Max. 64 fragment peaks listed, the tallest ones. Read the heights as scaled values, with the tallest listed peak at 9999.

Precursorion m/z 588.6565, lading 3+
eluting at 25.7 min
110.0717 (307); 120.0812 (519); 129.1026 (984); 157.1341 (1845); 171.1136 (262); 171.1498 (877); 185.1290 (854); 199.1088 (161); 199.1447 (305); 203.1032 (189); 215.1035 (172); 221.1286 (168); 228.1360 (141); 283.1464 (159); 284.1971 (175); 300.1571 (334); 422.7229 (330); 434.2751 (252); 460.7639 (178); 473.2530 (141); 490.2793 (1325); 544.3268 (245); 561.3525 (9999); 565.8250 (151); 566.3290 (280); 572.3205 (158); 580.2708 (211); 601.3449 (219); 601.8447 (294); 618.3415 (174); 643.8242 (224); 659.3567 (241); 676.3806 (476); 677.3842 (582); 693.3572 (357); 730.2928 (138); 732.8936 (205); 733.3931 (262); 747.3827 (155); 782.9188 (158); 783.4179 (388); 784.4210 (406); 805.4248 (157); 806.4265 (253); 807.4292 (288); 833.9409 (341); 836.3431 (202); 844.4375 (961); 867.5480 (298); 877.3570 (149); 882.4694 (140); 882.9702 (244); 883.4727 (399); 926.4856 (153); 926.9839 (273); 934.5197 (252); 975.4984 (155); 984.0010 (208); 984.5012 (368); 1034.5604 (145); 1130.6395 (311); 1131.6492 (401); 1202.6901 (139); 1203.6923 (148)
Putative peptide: HLEEALKVPEMIQAR - probable
Mass error: +4.3 ppm | Matched intensity: 10% | Bonds covered: 5 of 14 | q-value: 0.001 | Protein: Tetratricopeptide repeat-containing protein (SAMN02745219_01555, A0A1M6FUH9) | Protein positions: 192-206 | Precursor neutral mass: 1762.948 Da | Stretches of unproven order: H1-A5, K7-V8, M11-R15
Annotated peaks: 110.07 is immonium H, 422.72 is y7²⁺, 460.76 is b8²⁺, 580.27 is b5, 618.34 is y5, 693.36 is b6, 747.38 is y6, 805.42 is y14-NH3²⁺, 844.44 is y7, 926.49 is y8-NH3

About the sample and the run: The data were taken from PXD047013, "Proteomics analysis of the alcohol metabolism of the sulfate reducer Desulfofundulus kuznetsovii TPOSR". Species of origin: Desulfofundulus sp. TPOSR. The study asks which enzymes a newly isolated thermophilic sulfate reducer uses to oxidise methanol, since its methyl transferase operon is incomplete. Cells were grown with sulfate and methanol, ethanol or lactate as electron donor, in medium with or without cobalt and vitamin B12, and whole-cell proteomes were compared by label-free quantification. The peptides come from proteins digested with trypsin. Instrument and fragmentation method: Orbitrap Exploris 480, HCD.